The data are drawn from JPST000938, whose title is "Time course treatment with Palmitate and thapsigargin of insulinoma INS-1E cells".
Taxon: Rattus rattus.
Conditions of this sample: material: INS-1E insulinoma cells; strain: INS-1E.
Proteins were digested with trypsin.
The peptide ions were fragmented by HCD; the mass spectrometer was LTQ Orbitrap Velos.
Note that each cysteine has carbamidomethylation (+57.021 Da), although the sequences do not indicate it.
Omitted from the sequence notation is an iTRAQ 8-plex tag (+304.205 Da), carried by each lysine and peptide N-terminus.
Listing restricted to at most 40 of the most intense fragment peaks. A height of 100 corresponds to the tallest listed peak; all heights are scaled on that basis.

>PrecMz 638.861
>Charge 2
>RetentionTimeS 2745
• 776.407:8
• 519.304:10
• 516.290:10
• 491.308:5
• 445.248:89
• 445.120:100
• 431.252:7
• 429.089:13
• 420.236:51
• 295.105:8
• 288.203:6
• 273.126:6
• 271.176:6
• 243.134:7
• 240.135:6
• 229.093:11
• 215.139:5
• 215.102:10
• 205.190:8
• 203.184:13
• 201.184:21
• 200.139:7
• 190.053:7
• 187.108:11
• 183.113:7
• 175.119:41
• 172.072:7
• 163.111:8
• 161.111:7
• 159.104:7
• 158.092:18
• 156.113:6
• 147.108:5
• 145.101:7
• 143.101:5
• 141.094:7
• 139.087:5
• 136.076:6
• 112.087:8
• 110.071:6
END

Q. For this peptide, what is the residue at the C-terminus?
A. Arginine (R).

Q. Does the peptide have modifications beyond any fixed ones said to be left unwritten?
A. None.

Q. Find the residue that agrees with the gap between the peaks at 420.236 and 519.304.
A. Gap of 99.068 observed, consistent with residue mass 99.068 for valine (V).

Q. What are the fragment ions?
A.
- y(1) +R, 175.119
- y(2) +L, 288.203
- y(5) +GGN, 516.290
- b(1) +D, 420.236
- b(2) +V, 519.304
- y(1)-NH3, 158.092
- y(2)-NH3, 271.176
- a(2), 491.308
- internal GGN, 229.093
- R-NH3 immonium, 112.087

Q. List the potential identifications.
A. DVLEGGNLR
Conf.: 0.99

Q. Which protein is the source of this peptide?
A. Sterile alpha motif domain containing 4B (Samd4b, A0A1W2Q6J6, Rattus norvegicus), residues 369 to 377.

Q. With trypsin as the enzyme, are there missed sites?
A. Zero.

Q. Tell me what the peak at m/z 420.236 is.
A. Identity of m/z 420.236: b(1) - the first residue (D), charge 1+.